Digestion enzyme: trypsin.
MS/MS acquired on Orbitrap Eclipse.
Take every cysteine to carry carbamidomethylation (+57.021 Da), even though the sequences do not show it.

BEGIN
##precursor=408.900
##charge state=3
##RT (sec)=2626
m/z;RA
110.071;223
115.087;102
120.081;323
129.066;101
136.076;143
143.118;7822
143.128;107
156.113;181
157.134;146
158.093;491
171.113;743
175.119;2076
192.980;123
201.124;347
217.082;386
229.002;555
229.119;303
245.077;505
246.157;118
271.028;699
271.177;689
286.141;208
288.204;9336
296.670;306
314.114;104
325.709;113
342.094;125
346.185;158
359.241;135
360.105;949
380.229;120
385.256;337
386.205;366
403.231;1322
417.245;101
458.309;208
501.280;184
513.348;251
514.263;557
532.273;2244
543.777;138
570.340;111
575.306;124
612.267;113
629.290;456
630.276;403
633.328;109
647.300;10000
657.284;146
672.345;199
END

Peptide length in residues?
Peptide length = 10 residues.

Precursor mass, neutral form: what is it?
Evaluating 3 × (m/z − 1.00728) gives 1223.678 Da.

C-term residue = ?
Arginine, symbol R.

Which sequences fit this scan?
1. LQADFHKPLR (prob. 98%)

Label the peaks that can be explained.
{"110.071": "imm H", "120.081": "imm F", "158.093": "y1-NH3", "175.119": "y1", "271.177": "y2-NH3", "288.204": "y2", "325.709": "y5 2+", "385.256": "y3", "513.348": "y4"}

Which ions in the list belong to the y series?
y1, y2, y3, y4 and y5.

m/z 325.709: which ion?
At m/z 325.709: y5 2+, corresponding to the last 5 residues (HKPLR), charge 2+.

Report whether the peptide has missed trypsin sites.
No, none.